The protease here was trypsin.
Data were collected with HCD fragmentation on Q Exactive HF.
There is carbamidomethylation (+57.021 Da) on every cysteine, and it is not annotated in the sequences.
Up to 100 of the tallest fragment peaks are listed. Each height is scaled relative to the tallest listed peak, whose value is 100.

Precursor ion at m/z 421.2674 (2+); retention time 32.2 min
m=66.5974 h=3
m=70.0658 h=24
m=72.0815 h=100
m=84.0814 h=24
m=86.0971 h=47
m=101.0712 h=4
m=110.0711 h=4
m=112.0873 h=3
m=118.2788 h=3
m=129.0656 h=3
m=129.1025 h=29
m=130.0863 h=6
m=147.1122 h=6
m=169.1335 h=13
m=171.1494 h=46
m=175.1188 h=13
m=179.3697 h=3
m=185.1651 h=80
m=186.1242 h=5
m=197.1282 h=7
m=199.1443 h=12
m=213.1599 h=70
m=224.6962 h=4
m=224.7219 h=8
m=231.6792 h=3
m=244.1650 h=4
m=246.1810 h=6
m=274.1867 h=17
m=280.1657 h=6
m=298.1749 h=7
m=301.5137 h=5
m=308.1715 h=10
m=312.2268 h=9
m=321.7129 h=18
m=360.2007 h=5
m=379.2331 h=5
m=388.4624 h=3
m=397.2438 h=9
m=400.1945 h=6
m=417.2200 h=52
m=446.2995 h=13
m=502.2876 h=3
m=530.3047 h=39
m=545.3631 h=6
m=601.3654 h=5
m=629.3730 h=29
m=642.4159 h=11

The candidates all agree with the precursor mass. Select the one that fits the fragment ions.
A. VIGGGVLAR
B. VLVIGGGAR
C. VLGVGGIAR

B = VLVIGGGAR.

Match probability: 99%
Peak labels: 72.0815 is immonium V, 86.0971 is immonium L/I, 101.0712 is int GA-CO, 112.0873 is immonium R-NH3, 129.0656 is int GA, 175.1188 is y1, 185.1651 is a2, 213.1599 is b2, 312.2268 is b3, 360.2007 is y4, 400.1945 is y5-NH3, 417.2200 is y5, 530.3047 is y6, 629.3730 is y7